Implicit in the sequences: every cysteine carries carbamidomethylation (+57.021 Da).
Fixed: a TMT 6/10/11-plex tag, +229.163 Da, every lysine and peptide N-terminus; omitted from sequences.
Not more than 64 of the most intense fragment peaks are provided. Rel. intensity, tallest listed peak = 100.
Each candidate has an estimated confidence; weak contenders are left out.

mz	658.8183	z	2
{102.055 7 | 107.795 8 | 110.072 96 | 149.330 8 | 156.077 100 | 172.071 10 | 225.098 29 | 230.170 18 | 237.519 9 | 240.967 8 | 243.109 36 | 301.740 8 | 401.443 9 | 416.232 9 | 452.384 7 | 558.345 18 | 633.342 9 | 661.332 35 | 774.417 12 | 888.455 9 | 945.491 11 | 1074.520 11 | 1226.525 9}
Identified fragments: y1 at 156.077, y2 at 243.109, b2 at 416.232, b5 at 661.332, b6 at 774.417, b7 at 888.455, b8 at 945.491, b9 at 1074.520, y2-H2O at 225.098, a5 at 633.342, int NG at 172.071, imm(E) at 102.055, imm(H) at 110.072, cleaved tag at 230.170
Potential peptides:
1. GEASSLNGESH (0.99)
Mods: only the fixed ones
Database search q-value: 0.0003
From protein: YY1-associated factor 2 (YAF2, Q8IY57)
Taxon: Homo sapiens
Precursor neutral mass: 1315.622 Da
Stretches of unproven order: G1-E2, A3-S5

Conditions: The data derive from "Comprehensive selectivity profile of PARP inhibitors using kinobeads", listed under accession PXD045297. The sample was taken from Homo sapiens. Sample conditions: material: lysate mix of HEK293, K-562, HepG2 cells and placenta; method: kinobeads pull-down, TMT labelled. Protein cleavage by trypsin.